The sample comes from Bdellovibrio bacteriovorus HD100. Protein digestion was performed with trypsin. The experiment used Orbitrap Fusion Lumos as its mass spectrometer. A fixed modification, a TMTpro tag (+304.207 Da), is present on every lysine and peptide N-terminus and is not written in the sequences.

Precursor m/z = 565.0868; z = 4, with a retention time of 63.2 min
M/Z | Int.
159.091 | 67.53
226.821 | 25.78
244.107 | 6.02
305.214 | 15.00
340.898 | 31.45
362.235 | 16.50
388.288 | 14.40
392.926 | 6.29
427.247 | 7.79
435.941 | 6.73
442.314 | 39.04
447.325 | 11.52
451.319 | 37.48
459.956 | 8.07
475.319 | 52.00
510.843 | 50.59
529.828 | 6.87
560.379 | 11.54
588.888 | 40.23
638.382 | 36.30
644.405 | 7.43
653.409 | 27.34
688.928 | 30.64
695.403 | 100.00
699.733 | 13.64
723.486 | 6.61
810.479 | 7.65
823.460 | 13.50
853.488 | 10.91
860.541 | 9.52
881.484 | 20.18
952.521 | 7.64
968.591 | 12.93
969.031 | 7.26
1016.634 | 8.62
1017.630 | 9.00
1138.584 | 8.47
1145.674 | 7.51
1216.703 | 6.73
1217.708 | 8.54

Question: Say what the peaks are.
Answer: 159.091 is W immonium; 244.107 is internal GW; 305.214 is intact tag; 340.898 is y(3)+++; 362.235 is b(1); 392.926 is y(5)+++; 435.941 is y(6)+++; 442.314 is y(2)++; 447.325 is a(2); 451.319 is y(1); 475.319 is b(2); 510.843 is y(3)++; 560.379 is y(4)++; 588.888 is y(5)++; 638.382 is b(3); 644.405 is y(6)-H2O++; 653.409 is y(6)++; 688.928 is y(7)++; 695.403 is b(4); 810.479 is y(9)++; 853.488 is a(5); 881.484 is b(5); 952.521 is b(6); 1138.584 is b(8)

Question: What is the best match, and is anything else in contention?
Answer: GLYGWAEGVHKK [99%]

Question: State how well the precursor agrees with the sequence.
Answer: The theoretical value, m/z 565.0873, yields a relative error of -0.9 ppm.

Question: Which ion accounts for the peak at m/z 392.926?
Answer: The peak at m/z 392.926 comes from y(5)+++, that is, the last 5 residues (GVHKK), charge 3+.

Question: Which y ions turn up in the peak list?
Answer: y1, y2, y3, y4, y5, y6, y7 and y9.